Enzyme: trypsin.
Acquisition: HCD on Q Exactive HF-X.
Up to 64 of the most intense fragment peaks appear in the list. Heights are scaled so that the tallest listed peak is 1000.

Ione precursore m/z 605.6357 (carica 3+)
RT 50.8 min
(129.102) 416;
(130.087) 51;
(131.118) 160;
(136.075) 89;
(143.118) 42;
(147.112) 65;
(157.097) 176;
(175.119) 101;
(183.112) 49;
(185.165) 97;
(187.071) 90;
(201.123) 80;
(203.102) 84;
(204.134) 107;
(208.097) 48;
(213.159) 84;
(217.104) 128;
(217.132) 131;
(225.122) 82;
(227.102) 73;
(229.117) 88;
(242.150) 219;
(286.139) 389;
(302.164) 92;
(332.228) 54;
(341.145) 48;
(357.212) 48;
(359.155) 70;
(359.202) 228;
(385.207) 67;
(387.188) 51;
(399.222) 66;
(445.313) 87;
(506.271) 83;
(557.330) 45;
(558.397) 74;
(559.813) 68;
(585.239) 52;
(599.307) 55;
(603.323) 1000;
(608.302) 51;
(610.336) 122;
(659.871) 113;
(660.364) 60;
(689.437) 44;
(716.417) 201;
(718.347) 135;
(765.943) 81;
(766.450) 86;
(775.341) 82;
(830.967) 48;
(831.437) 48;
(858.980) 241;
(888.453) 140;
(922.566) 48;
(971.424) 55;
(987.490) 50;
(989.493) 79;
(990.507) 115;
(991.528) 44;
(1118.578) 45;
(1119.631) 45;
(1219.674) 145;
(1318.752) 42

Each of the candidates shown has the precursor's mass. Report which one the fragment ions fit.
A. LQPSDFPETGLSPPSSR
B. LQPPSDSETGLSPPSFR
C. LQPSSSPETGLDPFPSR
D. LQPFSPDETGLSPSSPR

Option C, LQPSSSPETGLDPFPSR.

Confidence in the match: 99%
Fragment assignments: y(1) 175.119, b(2)-NH3 225.122, b(2) 242.150, internal GLD 286.139, y(5)++ 302.164, internal PSSS 359.155, y(3) 359.202, internal TGLD 387.188, y(4) 506.271, y(5) 603.323, y(11)++ 608.302, y(6) 718.347, y(7) 831.437, y(8) 888.453, y(9) 989.493